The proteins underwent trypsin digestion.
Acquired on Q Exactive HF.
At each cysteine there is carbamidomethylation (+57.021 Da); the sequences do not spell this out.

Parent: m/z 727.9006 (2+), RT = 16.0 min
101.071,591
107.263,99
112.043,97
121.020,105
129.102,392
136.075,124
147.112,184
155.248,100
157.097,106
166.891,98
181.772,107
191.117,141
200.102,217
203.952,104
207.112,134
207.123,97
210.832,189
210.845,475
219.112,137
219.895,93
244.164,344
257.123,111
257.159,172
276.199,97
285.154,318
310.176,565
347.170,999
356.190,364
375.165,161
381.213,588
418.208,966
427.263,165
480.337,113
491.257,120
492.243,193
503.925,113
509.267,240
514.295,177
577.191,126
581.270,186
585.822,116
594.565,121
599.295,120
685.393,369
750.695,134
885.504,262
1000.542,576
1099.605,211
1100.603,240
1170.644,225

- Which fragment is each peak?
  147.112 is y(1); 244.164 is y(2); 685.393 is y(7); 885.504 is y(9); 1000.542 is y(10); 1099.605 is y(11); 1170.644 is y(12); 585.822 is y(12)++; 157.097 is b(2); 285.154 is b(3); 356.190 is b(4); 129.102 is a(2); 257.159 is a(3); 257.123 is int(GQA); 101.071 is imm(Q); 1100.603 is y(11) M+1

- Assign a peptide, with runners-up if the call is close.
  VGQAVDTVGQAGKPK (0.99)